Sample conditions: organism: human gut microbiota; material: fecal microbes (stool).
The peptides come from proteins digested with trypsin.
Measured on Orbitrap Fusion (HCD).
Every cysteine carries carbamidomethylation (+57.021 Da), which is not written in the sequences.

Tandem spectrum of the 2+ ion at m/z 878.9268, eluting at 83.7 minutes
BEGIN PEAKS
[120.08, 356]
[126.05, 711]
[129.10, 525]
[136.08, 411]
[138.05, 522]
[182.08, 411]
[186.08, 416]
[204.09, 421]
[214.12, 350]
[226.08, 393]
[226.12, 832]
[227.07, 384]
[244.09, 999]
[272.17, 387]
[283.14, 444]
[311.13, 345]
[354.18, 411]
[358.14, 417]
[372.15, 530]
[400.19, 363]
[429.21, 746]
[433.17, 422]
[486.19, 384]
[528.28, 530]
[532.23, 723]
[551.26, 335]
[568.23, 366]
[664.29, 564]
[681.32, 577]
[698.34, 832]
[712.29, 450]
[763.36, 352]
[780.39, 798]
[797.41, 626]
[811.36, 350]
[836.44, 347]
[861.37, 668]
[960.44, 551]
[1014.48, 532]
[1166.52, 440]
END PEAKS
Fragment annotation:
y2-18	244.09
b6	698.34
b7-17	780.39
y5	532.23
y9	861.37
b7	797.41
b6-17	681.32
y10	960.44
internal-NEQ	372.15
y4	433.17
y3-18	358.14
internal-NNEQ	486.19
b5-17	568.23
b2	214.12
b3-17	311.13
Plausible peptides:
1) VNNEQLVVTGGNVGNEN	0.90
Modified residues: none
Precursor error: +0.2 ppm
Share of listed intensity explained: 42%
Bonds covered: 6 of 16
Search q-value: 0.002